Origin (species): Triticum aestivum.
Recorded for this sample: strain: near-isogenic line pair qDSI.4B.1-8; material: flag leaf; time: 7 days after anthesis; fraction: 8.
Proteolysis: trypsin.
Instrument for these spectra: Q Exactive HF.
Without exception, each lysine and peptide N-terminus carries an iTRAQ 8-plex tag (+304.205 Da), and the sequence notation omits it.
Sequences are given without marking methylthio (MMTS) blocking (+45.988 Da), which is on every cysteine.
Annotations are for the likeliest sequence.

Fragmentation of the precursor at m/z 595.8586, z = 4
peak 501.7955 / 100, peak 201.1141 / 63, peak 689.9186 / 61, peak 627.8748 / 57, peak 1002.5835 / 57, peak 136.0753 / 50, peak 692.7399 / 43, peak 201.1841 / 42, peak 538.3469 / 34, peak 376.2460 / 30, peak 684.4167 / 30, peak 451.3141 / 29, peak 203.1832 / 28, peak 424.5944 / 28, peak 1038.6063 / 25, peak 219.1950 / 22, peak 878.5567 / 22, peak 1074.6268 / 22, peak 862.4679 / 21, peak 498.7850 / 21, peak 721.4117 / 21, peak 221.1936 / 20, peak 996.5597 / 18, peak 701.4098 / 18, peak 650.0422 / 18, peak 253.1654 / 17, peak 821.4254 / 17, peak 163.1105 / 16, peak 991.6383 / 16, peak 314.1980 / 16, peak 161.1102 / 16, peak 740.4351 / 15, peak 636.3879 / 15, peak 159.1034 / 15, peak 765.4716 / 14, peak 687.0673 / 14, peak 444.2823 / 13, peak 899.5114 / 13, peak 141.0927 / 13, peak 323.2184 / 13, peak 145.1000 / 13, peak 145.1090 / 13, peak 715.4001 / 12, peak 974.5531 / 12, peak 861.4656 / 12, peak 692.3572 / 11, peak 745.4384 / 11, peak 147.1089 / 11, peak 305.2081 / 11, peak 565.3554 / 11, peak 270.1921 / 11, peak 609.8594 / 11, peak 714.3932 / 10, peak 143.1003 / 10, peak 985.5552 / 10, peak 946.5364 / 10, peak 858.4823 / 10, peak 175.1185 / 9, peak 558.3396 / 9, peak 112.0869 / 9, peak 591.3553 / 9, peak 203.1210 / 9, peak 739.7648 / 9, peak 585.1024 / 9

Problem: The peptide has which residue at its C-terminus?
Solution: K, that is, lysine.

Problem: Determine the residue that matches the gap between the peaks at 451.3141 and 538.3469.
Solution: Measured gap 87.0328 versus residue mass 87.0320: a match to serine (S).

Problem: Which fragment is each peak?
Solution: y1 451.3141, y2 538.3469, y3 701.4098, y5 899.5114, y6 996.5597, y6^2 498.7850, y9^2 689.9186, y13^2 946.5364, b1 376.2460, b3^2 323.2184, b5^2 444.2823, b6 1002.5835, b6^2 501.7955, b7^2 558.3396, b8^2 636.3879, b8^3 424.5944, b6-17 985.5552, b8-17^2 627.8748, b9-17^2 684.4167, precursor-18^4 591.3553, int LR 270.1921, imm. R-17 112.0869, imm. Y 136.0753

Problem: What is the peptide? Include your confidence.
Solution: ALRLEDLRIPPTYSK
P(correct): 99%
Also possible: none in contention

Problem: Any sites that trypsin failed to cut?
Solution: 2 missed: after R3 and R8.

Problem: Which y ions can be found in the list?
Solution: y1, y2, y3, y5, y6, y9 and y13.

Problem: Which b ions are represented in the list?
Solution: b1, b3, b5, b6, b7 and b8.